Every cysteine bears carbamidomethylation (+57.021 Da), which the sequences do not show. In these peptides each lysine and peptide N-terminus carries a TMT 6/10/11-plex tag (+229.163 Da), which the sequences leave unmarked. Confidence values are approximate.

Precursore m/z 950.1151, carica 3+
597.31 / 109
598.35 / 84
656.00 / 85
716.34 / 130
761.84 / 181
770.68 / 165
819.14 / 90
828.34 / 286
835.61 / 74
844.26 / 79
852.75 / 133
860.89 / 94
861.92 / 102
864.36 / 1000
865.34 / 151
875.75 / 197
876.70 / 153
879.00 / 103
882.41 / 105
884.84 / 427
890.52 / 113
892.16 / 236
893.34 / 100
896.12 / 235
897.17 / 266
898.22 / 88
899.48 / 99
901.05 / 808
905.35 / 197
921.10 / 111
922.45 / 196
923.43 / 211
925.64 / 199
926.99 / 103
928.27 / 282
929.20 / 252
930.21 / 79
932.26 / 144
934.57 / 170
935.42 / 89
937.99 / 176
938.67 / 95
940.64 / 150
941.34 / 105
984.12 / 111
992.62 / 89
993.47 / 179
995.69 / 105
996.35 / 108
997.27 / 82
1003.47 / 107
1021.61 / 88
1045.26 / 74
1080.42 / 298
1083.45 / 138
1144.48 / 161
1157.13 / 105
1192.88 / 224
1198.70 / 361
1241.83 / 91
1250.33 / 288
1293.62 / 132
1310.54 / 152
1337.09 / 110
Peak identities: none
Leading candidate: no confident match

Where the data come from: The sample was sourced from Homo sapiens. Recorded for this sample: material: liver biopsy; clinical group: chronic hepatitis C virus infection; treatment: before and after direct-acting antiviral therapy mixed in TMT plex. Acquisition instrument: Orbitrap Fusion. Low-resolution MS/MS; allow 0.5 m/z on fragment masses.